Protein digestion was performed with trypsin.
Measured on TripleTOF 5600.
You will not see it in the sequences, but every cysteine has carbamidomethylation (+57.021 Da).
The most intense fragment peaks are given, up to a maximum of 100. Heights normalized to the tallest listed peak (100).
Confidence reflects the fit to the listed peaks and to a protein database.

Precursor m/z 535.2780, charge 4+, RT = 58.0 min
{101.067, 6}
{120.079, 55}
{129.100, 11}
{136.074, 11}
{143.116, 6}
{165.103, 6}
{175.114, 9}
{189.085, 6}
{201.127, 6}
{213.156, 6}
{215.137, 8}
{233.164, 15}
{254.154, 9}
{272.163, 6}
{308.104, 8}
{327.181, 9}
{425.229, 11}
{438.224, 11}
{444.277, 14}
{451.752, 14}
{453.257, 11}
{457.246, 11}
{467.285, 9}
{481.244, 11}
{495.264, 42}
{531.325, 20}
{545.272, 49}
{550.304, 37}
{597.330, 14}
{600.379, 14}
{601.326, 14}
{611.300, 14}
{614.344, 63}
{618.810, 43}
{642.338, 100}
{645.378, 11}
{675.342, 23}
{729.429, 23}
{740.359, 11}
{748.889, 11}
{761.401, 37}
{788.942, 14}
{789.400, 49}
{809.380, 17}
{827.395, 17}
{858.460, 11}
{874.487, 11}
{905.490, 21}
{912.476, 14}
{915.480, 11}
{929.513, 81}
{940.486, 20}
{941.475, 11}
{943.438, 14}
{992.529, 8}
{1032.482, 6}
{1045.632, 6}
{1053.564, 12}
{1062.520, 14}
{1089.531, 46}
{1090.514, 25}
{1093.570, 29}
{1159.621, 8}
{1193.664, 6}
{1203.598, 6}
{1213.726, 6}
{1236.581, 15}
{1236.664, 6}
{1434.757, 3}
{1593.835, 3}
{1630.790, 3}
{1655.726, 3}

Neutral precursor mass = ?
2137.083 Da, obtained as 4 × (m/z − 1.00728).

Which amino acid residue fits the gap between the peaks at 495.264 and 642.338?
The residue mass of phenylalanine (F) is 147.068, which matches the gap of 147.074.

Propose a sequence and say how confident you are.
* RPPSGFFLFCAEERPSIK - near certain, 99%

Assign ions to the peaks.
120.079,Imm-F
129.100,y1-H2O
308.104,internal-FC
444.277,y4
451.752,b8 2+
495.264,b5
545.272,y9 2+
600.379,y5
618.810,y10 2+
642.338,b6
675.342,y11 2+
729.429,y6
740.359,y12-NH3 2+
748.889,y12 2+
761.401,a7
789.400,b7
858.460,y7
912.476,y8-NH3
929.513,y8
1089.531,y9
1236.581,y10

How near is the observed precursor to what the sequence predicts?
m/z (calc) = 535.2767; error = +2.3 ppm.